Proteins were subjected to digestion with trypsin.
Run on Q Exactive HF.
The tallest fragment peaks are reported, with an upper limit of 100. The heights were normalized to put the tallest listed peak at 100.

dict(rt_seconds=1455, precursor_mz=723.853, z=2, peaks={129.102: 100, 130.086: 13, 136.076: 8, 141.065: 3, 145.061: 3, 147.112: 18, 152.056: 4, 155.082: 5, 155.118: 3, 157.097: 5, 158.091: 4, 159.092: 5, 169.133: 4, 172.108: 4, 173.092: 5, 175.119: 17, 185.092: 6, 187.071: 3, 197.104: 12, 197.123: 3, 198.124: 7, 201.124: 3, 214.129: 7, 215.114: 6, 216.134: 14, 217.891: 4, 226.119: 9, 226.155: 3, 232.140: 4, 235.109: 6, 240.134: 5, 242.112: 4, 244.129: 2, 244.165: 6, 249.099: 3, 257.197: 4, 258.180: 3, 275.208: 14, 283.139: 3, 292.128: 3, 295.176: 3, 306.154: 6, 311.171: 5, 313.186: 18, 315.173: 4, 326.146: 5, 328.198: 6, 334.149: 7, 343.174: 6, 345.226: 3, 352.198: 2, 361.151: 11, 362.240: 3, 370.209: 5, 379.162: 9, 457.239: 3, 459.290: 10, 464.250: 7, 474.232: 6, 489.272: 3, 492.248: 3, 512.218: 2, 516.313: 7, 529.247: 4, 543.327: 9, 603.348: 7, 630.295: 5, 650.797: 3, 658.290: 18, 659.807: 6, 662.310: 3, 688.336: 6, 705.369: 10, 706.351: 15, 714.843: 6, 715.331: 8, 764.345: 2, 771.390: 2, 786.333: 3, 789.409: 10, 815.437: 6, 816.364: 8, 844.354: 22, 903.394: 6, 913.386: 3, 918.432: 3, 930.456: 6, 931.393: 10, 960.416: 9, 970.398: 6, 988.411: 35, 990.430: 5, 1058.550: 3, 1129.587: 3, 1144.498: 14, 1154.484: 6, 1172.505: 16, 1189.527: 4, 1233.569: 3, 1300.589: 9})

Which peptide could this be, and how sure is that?
GREWEGESGPSKK
Est. probability: 99%
Other possibilities: none

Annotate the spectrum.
{"y1-H2O": 129.10, "y1-NH3": 130.09, "y1": 147.11, "imm. W": 159.09, "b2-NH3": 197.10, "b2": 214.13, "internal SGP": 242.11, "y2-H2O": 257.20, "y2-NH3": 258.18, "y2": 275.21, "internal PSK-H2O": 295.18, "internal PSK": 313.19, "a3": 315.17, "b3-NH3": 326.15, "b3": 343.17, "y3": 362.24, "internal GPSK": 370.21, "y4": 459.29, "b4-NH3": 512.22, "y5": 516.31, "b4": 529.25, "y6": 603.35, "a5": 630.30, "b12++": 650.80, "b5": 658.29, "precursor-H2O++": 714.84, "precursor-NH3++": 715.33, "y8-H2O": 771.39, "y8": 789.41, "a7": 816.36, "b7": 844.35, "a8": 903.39, "b8-H2O": 913.39, "b8": 931.39, "a9": 960.42, "b9-H2O": 970.40, "b9": 988.41, "a11": 1144.50, "b11-H2O": 1154.48, "b11": 1172.51, "y11": 1233.57, "b12": 1300.59}

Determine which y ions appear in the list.
y1, y2, y3, y4, y5, y6, y8 and y11.

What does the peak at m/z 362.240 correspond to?
The peak at m/z 362.240 belongs to y3, i.e. the last 3 residues (SKK), charge 1+.

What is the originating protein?
General transcriptional corepressor ssn6 (IFM53868_09068, A0ABQ1BAH7, Aspergillus udagawae), residues 687 to 699; it is shared, with other genes numbering 6.

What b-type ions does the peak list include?
b2, b3, b4, b5, b7, b8, b9, b11 and b12.